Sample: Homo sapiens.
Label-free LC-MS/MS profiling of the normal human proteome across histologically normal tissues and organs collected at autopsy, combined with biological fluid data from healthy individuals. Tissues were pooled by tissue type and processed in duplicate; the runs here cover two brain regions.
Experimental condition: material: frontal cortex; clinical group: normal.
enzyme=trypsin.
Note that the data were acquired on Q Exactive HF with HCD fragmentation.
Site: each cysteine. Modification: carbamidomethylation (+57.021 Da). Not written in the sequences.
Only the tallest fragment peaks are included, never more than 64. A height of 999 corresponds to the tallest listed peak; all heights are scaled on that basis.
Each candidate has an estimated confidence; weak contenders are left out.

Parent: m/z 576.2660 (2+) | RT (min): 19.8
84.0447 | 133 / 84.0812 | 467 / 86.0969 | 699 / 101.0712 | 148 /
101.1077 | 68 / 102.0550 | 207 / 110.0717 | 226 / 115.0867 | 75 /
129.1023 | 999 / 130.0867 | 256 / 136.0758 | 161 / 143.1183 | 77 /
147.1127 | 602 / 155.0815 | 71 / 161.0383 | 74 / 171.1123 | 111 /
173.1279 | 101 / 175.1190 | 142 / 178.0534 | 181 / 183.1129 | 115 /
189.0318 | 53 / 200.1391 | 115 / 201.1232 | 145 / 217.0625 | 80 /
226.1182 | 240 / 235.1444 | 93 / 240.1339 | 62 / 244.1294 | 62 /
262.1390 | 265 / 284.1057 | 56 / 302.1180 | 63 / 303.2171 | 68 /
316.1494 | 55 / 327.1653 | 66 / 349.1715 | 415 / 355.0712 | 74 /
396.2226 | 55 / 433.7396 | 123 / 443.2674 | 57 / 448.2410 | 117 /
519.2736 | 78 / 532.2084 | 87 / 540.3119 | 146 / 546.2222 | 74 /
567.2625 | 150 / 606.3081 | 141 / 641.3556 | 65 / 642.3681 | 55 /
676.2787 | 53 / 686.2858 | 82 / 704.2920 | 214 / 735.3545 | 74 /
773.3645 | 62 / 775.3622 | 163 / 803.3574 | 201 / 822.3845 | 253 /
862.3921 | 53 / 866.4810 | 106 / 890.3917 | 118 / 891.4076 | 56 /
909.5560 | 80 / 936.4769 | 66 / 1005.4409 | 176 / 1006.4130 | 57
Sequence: M[+15.9949]S[-18.0106]ISEGTVSDK (prob. 90%)
Elemental formula: C46H78N12O20S
Monoisotopic mass: 1150.5176 Da
Precursor mass error: -0.1 ppm
Share of listed intensity explained: 60%
Bonds covered: 8 of 10
Protein's organism: Homo sapiens
Neutral mass: 1150.517 Da
Order taken from the database: M1-S2, G6-T7
Identified fragments: 147.1127 -> y1 +K; 262.1390 -> y2 +D; 349.1715 -> y3 +S; 448.2410 -> y4 +V; 606.3081 -> y6 +GT; 735.3545 -> y7 +E; 822.3845 -> y8 +S; 217.0625 -> b2 +M[+15.9949]S[-18.0106]; 546.2222 -> b5 +ISE; 704.2920 -> b7 +GT; 803.3574 -> b8 +V; 890.3917 -> b9 +S; 129.1023 -> y1-18; 130.0867 -> y1-17; 244.1294 -> y2-18; 686.2858 -> b7-18; 775.3622 -> a8; 862.3921 -> a9; 567.2625 -> precursor-18^2+; 84.0447 -> immonium E-18; 84.0812 -> immonium K-17; 86.0969 -> immonium L/I; 101.1077 -> immonium K; 102.0550 -> immonium E